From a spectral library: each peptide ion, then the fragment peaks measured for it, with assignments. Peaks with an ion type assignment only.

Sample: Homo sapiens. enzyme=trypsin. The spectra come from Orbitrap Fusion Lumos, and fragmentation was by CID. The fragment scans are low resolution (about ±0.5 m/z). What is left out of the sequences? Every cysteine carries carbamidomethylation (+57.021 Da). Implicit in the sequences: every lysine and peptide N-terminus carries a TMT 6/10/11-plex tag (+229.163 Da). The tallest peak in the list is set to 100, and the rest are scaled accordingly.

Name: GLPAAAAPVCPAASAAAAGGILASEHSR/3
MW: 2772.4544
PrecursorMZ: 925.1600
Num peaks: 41
400.2 12 b2+ or y7++
569.5 12 b10++
615.3 19 y5+
616.3 6 y5+ iso1
639.4 11 b5+
653.6 12 b12++
686.4 21 y6+
687.3 8 y6+ iso1
710.5 21 b6+
711.4 6 b6+ iso1
732.6 9 b14++
781.5 100 b7+
782.5 41 b7+ iso1
799.3 26 y7+
800.4 11 y7+ iso1
803.7 29 b16++
819.2 17 y18++
839.2 18 b17++
899.2 10 y19++
912.4 6 y8+
969.5 19 y9+
970.5 13 y9+ iso1
977.6 27 b9+
978.5 15 b9+ iso1
997.3 23 y21++
1026.5 49 y10+
1027.6 34 y10+ iso1
1097.6 27 y11+
1098.5 21 y11+ iso1
1137.6 53 b10+
1138.6 44 b10+ iso1
1168.5 26 y12+
1169.5 19 y12+ iso1
1188.0 16 b25++ or y26++
1239.6 15 y13+
1257.1 11 b26++
1300.7 8 b27++
1305.7 7 b12+
1310.6 7 y14+
1397.6 10 y15+
1636.8 7 y18+
Reliability: firm

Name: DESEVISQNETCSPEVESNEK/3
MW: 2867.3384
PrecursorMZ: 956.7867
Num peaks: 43
376.3 9 y1+
505.3 8 y2+
616.5 8 b9++
619.3 12 y3+
624.4 26 y9++
681.1 40 b10++
690.3 11 b4+
704.5 11 y10++
706.4 42 y4+
707.3 19 y4+ iso1
731.5 26 b11++
755.1 29 y11++
789.4 35 b5+
790.3 16 b5+ iso1
819.6 12 y12++
835.4 53 y5+
836.5 22 y5+ iso1
876.5 22 y13++
902.4 100 b6+
934.5 19 y6+
935.5 8 y6+ iso1
984.4 44 y15++
989.5 15 b7+
990.5 8 b7+ iso1
1017.9 22 b16++
1040.6 18 y16++
1117.5 20 b8+
1118.6 14 b8+ iso1
1125.8 8 b18++
1160.5 64 y8+
1161.6 52 y8+ iso1
1231.6 11 b9+
1232.5 8 b9+ iso1
1247.6 64 y9+
1248.6 27 y9+ iso1
1360.6 20 b10+
1361.6 18 b10+ iso1
1407.6 8 y10+
1461.6 12 b11+
1462.6 11 b11+ iso1
1621.6 13 b12+
1708.7 21 b13+
1709.7 23 b13+ iso1
Reliability: firm

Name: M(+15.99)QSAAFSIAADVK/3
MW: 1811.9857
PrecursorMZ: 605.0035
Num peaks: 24
376.3 78 y1+
441.3 4 b6++
475.5 34 y2+
476.4 5 y2+ iso1
484.9 11 b7++
532.3 73 b8-H2O++
541.4 33 b8++
576.1 2 y9++
576.9 100 b9++
590.4 34 y3+
591.3 4 y3+ iso1
612.4 18 b10++
643.4 3 y4-H2O+
661.3 31 y4+
662.4 3 y4+ iso1
669.9 35 b11++
714.4 2 y5-H2O+
732.4 20 y5+
733.4 4 y5+ iso1
734.4 4 b5+
881.4 7 b6+
950.4 7 b7-H2O+
968.4 4 b7+
1081.5 2 b8+
Reliability: firm

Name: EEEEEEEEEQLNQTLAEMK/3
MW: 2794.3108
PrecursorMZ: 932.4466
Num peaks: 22
376.2 60 y1+
377.3 16 y1+ iso1
507.3 65 y2+
636.4 66 y3+
696.6 20 b9++
707.4 87 y4+
708.4 52 y4+ iso1
751.4 14 b10-H2O++
820.5 35 y5+
821.5 18 y5+ iso1
921.4 54 y6+
922.5 21 y6+ iso1
938.2 14 b13++
979.7 64 b14-H2O++
988.8 81 b14++
1004.5 20 b6+
1036.3 100 b15-H2O++
1080.8 49 b16++
1133.4 18 b7+
1163.6 14 y8+
1262.4 21 b8+
1632.7 13 b11+
Reliability: firm

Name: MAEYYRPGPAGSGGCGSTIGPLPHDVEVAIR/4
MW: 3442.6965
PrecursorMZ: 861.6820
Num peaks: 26
458.3 11 y4+
469.9 20 y8++
522.4 40 b6++
561.4 9 b3+
587.3 10 y5+
623.5 21 y11++
683.6 14 b10++
686.4 20 y6+
693.9 14 y21+++
801.5 37 y7+
812.6 15 b14++
892.7 15 b15++
920.8 42 b16++
938.5 13 y8+
955.6 14 b17-H2O++
964.7 19 b17++
1015.2 65 b18++
1035.6 100 y9+
1036.5 67 y9+ iso1
1071.8 56 b19++
1100.3 95 b20++
1148.6 11 y10+ or b21++
1205.4 55 b22++
1245.7 29 y11+
1302.7 35 y12+
1303.7 34 y12+ iso1
Reliability: firm